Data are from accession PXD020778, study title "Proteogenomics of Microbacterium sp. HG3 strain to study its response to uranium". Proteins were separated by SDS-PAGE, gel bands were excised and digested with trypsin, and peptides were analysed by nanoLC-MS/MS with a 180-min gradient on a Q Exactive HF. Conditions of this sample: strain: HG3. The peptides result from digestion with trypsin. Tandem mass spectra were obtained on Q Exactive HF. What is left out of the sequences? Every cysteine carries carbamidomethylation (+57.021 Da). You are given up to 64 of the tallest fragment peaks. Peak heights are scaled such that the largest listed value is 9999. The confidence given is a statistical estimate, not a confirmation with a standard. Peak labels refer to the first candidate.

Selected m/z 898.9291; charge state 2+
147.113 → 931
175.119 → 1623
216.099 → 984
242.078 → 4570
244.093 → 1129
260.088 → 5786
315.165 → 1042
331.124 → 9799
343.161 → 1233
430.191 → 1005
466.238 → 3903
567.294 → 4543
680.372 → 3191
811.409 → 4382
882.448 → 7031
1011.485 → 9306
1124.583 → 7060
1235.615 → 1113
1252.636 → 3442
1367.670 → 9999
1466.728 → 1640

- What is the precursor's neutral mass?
  1795.844 Da, i.e. (m/z − 1.00728) × 2.

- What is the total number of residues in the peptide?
  The peptide has 17 residues.

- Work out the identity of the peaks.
  175.119 → y1
216.099 → int. SGA
242.078 → b3-H2O
244.093 → int. DQ
260.088 → b3
315.165 → int. SGAV
331.124 → b4
343.161 → int. VDQ
430.191 → b5
466.238 → y4
567.294 → y5
680.372 → y6
811.409 → y7
882.448 → y8
1011.485 → y9
1124.583 → y10
1235.615 → y11-NH3
1252.636 → y11
1367.670 → y12
1466.728 → y13

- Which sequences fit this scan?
  DSGAVDQLEAMITGYAR 0.99

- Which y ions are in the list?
  y1, y4, y5, y6, y7, y8, y9, y10, y11, y12 and y13.

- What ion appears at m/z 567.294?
  Peak at m/z 567.294, assigned y5: the last 5 residues (TGYAR), charge 1+.

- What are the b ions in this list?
  b3, b4 and b5.